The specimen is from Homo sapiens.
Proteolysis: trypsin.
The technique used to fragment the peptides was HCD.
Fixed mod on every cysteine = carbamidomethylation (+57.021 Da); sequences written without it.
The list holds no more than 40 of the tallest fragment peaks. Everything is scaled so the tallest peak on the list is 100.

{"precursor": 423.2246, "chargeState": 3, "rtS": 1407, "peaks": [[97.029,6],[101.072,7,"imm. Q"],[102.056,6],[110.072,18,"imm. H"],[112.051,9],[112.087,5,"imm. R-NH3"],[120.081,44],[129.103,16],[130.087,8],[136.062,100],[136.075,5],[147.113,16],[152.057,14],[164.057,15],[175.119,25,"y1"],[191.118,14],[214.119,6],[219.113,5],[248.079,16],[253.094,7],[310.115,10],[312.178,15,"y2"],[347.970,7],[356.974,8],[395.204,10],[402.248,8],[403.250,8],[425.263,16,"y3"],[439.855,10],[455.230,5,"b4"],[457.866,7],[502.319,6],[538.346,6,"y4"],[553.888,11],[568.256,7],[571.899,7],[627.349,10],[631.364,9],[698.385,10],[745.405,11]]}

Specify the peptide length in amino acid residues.
Number of residues: 10.

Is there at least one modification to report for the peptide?
Yes, it has oxidation on M5.

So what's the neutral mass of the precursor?
M = (m/z − 1.00728) × 3 = 1266.652 Da.

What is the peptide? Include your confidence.
PQTQM[+15.9949]QLIHR, 99%

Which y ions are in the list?
y1, y2, y3 and y4.

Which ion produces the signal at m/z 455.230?
The peak at m/z 455.230 comes from b4, that is, the first 4 residues (PQTQ), charge 1+.

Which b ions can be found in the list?
b4.